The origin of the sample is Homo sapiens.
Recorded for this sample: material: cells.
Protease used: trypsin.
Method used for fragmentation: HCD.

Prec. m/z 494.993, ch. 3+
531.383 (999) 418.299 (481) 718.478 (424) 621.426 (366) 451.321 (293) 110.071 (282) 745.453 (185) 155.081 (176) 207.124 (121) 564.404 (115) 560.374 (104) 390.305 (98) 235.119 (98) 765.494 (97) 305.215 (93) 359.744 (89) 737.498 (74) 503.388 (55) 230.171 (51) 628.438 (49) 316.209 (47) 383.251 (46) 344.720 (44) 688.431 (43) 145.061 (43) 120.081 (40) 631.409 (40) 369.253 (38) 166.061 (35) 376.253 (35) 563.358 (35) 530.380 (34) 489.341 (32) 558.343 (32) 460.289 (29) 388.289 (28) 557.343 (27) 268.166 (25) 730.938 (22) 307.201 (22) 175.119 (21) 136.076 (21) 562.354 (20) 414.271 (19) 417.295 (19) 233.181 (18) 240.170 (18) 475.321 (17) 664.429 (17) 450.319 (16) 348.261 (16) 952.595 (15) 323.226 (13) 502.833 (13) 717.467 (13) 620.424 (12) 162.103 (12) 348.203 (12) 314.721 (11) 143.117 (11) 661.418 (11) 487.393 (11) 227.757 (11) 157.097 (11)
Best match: (tmtpro)-ILPYQLK(tmtpro) [good]
Intensity explained: 42%
Bond coverage: 5 of 6
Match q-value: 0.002
Residues the ladder does not order: Y4-Q5
Labelled peaks: 531.383 b2 | 418.299 b1 | 451.321 y1 | 564.404 y2 | 390.305 a1 | 305.215 cleaved tag | 503.388 a2 | 628.438 b3 | 136.076 immonium Y